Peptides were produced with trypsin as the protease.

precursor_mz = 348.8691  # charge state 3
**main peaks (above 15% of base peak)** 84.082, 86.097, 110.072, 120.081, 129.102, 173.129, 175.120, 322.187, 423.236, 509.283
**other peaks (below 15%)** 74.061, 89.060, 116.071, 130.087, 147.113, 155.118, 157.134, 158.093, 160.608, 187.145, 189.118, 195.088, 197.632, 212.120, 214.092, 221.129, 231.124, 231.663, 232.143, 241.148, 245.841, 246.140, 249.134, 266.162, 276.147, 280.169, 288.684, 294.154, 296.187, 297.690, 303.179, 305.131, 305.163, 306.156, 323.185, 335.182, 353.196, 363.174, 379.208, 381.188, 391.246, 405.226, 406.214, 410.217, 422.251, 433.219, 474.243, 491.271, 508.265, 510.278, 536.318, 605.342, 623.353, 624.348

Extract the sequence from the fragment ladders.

A precursor at m/z 348.8691 with charge 3+ means a neutral mass of 1043.585 Da.

Here is the y series, read from the C-terminus and starting from water plus a proton (19.018):
y1 175.120: +156.102 = R
y2 322.187: +147.067 = F
y3 423.236: +101.049 = T
y4 536.318: +113.082 = L/I
y5 623.353: +87.035 = S
Delta (MH+ - last y): 421.24 = residues left unassigned

b ions read from the N-terminal end; the starting point is a proton (1.007):
b2 266.162: +265.155 = tentatively H + K, order unknown
b3 323.185: +57.023 = G
b4 422.251: +99.066 = V
b5 509.283: +87.032 = S

Partial sequence: [265.155 Da]GVSLTFR. Any L could be I.

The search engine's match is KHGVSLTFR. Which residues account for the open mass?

Gap 265.155 -> KH (265.154)
The whole peptide comes to 1043.588 Da, against 1043.585 measured.

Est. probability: 0.99
Fragment assignments:
74.061 → imm(T)
84.082 → imm(K-NH3)
86.097 → imm(L/I)
110.072 → imm(H)
120.081 → imm(F)
158.093 → y1-NH3
175.120 → y1
195.088 → int. HG
212.120 → y3^2+
246.140 → b5-H2O^2+
249.134 → b2-NH3
266.162 → b2
294.154 → int. HGV
303.179 → b6-NH3^2+
305.163 → y2-NH3
306.156 → b3-NH3
322.187 → y2
323.185 → b3
353.196 → y6-NH3^2+
381.188 → int. HGVS
405.226 → b4-NH3
406.214 → y3-NH3
422.251 → b4
423.236 → y3
491.271 → b5-H2O
509.283 → b5
536.318 → y4
605.342 → b6-NH3
623.353 → y5